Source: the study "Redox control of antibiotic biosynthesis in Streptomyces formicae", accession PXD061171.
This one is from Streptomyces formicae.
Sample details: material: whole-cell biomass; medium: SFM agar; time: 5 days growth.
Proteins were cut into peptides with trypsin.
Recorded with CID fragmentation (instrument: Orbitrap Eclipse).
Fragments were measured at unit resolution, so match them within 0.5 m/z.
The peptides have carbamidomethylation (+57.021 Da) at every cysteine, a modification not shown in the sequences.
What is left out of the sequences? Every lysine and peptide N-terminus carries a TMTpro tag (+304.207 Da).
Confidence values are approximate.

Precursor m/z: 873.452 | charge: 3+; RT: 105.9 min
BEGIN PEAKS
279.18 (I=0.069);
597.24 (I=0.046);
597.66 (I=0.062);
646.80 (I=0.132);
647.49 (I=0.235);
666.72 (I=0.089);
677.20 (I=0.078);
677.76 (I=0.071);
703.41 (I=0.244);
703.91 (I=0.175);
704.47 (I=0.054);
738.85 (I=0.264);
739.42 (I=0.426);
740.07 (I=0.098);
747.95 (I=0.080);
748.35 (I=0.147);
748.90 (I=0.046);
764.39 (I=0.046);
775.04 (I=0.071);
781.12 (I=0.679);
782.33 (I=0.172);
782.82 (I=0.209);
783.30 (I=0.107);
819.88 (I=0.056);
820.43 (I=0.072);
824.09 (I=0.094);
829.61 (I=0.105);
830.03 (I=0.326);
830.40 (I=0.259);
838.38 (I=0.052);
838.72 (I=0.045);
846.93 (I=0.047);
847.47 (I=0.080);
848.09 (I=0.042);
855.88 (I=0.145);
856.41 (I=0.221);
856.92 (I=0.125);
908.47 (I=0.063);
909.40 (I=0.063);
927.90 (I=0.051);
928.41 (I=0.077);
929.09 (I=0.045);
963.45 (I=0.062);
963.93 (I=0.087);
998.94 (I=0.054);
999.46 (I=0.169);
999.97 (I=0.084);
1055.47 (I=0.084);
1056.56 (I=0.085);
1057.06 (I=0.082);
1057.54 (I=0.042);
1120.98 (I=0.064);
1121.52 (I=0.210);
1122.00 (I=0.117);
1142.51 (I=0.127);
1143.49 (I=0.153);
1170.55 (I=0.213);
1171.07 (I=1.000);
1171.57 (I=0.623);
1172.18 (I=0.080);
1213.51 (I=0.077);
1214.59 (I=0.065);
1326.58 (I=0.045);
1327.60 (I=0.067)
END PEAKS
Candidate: QREFAAGEVLASFGSAADEVFL
Probability: 0.99
Monoisotopic mass: 2617.3349 Da
Bond coverage: 12 of 21
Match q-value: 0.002
Protein match: cAMP-binding proteins-catabolite gene activator and regulatory subunit of cAMP-dependent protein kinase (KY5_5379, A0A291QFU9)
Residues: 113-134
Protein's organism: Streptomyces formicae
Neutral mass: 2617.334 Da
Peptide ends: one end was not made by the enzyme
Residues the ladder does not order: Q1-E8, G14-S15, F21-L22
Peaks accounted for:
* 279.18 = y2 +FL
* 764.39 = y7
* 908.47 = y9 +GS
* 1055.47 = y10 +F
* 1142.51 = y11 +S
* 1213.51 = y12 +A
* 1326.58 = y13 +L
* 597.24 = b8++
* 646.80 = b9++ +V
* 703.41 = b10++ +L
* 738.85 = b11++ +A
* 782.82 = b12++ +S
* 856.41 = b13++ +F
* 927.90 = b15++ +GS
* 963.93 = b16++ +A
* 999.46 = b17++ +A
* 1056.56 = b18++ +D
* 1121.52 = b19++ +E
* 1171.07 = b20++ +V
* 846.93 = b13-H2O++
* 1214.59 = y12 13C